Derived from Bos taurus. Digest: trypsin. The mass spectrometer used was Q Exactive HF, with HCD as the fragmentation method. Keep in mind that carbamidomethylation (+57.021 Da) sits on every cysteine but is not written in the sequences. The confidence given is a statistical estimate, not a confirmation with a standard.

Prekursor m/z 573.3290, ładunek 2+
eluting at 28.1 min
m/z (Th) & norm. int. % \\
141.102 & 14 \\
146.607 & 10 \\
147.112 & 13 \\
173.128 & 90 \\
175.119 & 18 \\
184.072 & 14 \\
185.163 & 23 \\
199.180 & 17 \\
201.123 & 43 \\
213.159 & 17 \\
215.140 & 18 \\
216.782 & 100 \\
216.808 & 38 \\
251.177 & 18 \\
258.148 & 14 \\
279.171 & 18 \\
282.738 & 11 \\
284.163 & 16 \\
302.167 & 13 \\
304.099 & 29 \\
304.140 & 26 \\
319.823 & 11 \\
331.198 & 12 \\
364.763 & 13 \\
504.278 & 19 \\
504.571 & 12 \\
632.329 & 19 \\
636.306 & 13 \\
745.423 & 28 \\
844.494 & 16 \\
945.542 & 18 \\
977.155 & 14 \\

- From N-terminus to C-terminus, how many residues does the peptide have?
  10 residues in total.

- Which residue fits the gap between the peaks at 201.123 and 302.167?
  Peak-to-peak difference 101.044; matches threonine (T), residue mass 101.048.

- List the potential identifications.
  SLTVLQTQQK
Reliability: 99%

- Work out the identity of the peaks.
  y1 +K 147.112; y4 +TQQ 504.278; y5 +Q 632.329; y6 +L 745.423; y7 +V 844.494; y8 +T 945.542; b2 +SL 201.123; b3 +T 302.167; y2-NH3 258.148; b3-H2O 284.163; a2 173.128

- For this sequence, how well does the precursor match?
  Theory gives m/z 573.3299; the error is then -1.5 ppm.

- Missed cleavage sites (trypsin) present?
  No missed cleavages.